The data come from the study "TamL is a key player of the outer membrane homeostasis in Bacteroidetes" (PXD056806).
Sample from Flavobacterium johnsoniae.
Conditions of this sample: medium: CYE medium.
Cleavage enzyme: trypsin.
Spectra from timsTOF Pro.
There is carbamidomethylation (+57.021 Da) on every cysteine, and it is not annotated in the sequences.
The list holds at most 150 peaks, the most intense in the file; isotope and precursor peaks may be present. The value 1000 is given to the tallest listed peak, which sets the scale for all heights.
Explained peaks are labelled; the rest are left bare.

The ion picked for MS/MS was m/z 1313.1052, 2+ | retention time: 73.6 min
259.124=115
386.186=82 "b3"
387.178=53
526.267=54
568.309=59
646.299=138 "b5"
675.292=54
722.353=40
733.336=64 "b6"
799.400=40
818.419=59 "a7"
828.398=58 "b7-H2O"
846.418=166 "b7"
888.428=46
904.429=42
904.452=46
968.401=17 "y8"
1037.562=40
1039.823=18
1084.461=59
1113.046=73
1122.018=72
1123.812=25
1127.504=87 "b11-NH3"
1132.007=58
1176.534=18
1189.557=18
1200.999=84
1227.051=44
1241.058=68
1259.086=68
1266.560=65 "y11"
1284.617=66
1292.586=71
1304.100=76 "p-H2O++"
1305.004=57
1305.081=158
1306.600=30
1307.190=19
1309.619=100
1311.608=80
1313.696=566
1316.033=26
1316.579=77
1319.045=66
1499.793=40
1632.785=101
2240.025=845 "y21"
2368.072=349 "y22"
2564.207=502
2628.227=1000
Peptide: AWQPYSLGPGSTNALNDFNEANMK
Estimated confidence: strong
PTMs: none; Elemental formula: C115H169N31O38S; Cleavages seen: 7 of 23